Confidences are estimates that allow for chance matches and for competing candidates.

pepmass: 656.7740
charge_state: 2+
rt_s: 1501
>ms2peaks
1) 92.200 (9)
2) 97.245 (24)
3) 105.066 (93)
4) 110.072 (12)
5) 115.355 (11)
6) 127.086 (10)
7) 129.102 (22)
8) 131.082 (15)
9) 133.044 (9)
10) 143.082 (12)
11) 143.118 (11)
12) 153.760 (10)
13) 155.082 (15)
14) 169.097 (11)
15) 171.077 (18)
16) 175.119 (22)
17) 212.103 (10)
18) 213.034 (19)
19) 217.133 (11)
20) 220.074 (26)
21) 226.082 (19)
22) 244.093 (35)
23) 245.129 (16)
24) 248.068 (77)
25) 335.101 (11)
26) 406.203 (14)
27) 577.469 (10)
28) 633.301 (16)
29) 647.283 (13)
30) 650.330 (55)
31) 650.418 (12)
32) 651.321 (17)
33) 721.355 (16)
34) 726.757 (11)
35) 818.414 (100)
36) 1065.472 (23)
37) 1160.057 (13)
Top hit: SC(+57.02)SC(+57.02)PAPFSGSR [0.99]
Calculated mass: 1311.5336 Da
Precursor mass error: -0.1 ppm
Intensity explained: 48%
Backbone bonds with an ion: 7 of 11
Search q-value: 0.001
From protein: Factor VII-activating protease (Habp2, Q6L711)
Observed mass: 1311.533 Da
Residues the ladder does not order: S1-C2, P7-F8, S9-S11
Interpreted peaks: 133.044 (C(cam) immonium), 169.097 (int PA), 175.119 (y1), 220.074 (a2), 245.129 (y2-NH3), 248.068 (b2), 335.101 (b3), 406.203 (y4), 633.301 (y6-NH3), 650.330 (y6), 721.355 (y7), 818.414 (y8), 1065.472 (y10)

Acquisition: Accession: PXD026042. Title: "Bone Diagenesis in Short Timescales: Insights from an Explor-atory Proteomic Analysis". The sample was obtained from Rattus rattus. Exploratory bottom-up proteomics of rat limb bones to see how post-mortem conditions affect bone protein decay over short forensic timescales. Whole carcasses and excised fleshed limbs were exposed on a plastic surface, and defleshed bones were buried in soil. Samples were retrieved at intervals over 28 weeks, with 0-week controls. Conditions of this sample: material: limb bone; extract: acid-insoluble guanidine hydrochloride extract. The peptides result from digestion with trypsin. Acquired on Q Exactive HF.